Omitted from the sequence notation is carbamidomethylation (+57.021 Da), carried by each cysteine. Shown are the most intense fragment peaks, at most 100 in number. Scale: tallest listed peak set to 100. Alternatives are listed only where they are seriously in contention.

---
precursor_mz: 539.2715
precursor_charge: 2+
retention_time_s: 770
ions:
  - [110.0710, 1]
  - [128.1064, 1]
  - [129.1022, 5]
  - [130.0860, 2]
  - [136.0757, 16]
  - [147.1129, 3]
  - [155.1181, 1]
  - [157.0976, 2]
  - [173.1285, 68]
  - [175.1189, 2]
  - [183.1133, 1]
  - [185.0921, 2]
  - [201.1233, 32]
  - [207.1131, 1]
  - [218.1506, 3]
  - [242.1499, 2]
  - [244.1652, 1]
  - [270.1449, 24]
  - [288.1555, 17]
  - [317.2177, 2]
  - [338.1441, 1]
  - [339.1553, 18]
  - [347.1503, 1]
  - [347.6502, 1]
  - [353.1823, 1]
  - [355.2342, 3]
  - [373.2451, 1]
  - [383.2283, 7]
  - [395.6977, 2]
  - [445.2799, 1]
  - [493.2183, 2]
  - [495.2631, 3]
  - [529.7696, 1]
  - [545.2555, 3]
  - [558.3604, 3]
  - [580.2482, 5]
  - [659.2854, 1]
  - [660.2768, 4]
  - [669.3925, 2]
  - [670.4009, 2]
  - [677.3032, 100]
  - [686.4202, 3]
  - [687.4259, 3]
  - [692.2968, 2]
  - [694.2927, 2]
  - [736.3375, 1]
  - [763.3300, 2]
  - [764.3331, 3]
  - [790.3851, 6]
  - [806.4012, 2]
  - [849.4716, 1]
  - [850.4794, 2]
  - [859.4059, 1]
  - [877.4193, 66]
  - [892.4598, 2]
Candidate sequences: {"TVSLPSSCAR": "99%"}
Modifications: only the fixed ones
Monoisotopic mass: 1076.5284 Da
Precursor mass error: +0.0 ppm
Cleavages seen: 6 of 9
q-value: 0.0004
Neutral mass: 1076.528 Da
Order taken from the database: T1-V2, S7-A9
What each peak is:
y(1) +R	175.12
y(4) +SCA	493.22
y(5) +S	580.25
y(6) +P	677.30
y(6)++	339.16
y(7) +L	790.39
y(7)++	395.70
y(8) +S	877.42
b(2) +TV	201.12
b(3) +S	288.16
y(6)-NH3	660.28
y(8)-H2O	859.41
b(2)-H2O	183.11
b(3)-H2O	270.14
b(4)-H2O	383.23
a(2)	173.13
int(PS-CO)	157.10
int(PS)	185.09

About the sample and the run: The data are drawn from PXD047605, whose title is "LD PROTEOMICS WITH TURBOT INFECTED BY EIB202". Source organism: Scophthalmus maximus. The sample: material: liver lipid droplets; time: 48 hours post-injection; treatment: PBS injection (control). The sample was digested using trypsin. Acquisition: HCD on Q Exactive HF.